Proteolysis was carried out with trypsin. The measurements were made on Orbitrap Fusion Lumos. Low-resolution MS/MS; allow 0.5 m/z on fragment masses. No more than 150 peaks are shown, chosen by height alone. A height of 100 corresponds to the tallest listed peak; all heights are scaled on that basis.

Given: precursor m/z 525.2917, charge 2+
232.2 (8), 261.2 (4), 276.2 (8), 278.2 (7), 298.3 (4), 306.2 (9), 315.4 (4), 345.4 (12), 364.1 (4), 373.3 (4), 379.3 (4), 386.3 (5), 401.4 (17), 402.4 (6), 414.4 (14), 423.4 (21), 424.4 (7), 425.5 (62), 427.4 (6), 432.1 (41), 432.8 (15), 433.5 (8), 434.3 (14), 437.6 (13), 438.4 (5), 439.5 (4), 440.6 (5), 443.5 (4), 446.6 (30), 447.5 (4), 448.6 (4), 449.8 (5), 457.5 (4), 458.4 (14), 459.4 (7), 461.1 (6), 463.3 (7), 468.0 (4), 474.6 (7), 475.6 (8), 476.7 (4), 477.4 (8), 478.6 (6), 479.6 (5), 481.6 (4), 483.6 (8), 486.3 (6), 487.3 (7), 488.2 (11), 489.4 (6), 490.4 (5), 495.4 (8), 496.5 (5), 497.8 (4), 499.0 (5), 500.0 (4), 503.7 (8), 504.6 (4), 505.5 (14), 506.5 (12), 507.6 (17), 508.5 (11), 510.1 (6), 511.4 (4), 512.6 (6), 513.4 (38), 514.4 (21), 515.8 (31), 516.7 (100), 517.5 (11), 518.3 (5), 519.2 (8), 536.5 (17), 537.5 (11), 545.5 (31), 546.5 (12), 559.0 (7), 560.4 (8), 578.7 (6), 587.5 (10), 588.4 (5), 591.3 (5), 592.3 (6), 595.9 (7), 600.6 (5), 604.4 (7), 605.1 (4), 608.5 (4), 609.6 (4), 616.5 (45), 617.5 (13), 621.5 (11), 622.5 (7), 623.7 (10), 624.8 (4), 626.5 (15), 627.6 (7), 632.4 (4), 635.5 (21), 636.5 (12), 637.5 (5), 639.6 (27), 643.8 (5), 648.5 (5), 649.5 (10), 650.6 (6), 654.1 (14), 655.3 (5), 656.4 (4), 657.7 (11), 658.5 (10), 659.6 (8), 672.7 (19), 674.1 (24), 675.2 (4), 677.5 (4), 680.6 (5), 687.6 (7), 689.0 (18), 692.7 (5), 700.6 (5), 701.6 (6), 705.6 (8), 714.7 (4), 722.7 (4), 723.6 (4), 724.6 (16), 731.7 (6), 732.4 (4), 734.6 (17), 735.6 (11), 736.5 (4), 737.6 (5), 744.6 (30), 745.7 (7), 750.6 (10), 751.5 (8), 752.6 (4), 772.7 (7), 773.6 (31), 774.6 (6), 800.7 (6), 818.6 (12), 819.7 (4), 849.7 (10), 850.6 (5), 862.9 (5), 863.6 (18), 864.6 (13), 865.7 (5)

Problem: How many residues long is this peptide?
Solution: 10 residues long.

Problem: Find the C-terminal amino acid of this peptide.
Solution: The residue is arginine (R).

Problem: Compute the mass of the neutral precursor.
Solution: It comes to 1048.569 Da, via (m/z − 1.00728) × 2.

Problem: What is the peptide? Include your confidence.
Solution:
1. TGFQASLLGR [confident, 99%]

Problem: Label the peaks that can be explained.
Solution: 232.2 -> y2, 306.2 -> b3, 345.4 -> y3, 434.3 -> b4, 446.6 -> y8 2+, 458.4 -> y4, 505.5 -> b5, 516.7 -> precursor-H2O 2+, 545.5 -> y5, 546.5 -> y5 isotope, 592.3 -> b6, 616.5 -> y6, 617.5 -> y6 isotope, 705.6 -> b7, 744.6 -> y7, 745.7 -> y7 isotope, 818.6 -> b8, 819.7 -> b8 isotope

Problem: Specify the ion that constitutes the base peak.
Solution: Ion precursor-H2O 2+ is the peak at m/z 516.7: the whole peptide after loss of water.

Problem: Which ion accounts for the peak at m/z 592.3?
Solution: mz=592.3; ion=b6; description=the first 6 residues (TGFQAS), charge 1+

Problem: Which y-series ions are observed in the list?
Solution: y2, y3, y4, y5, y6, y7 and y8.

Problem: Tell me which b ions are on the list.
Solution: b3, b4, b5, b6, b7 and b8.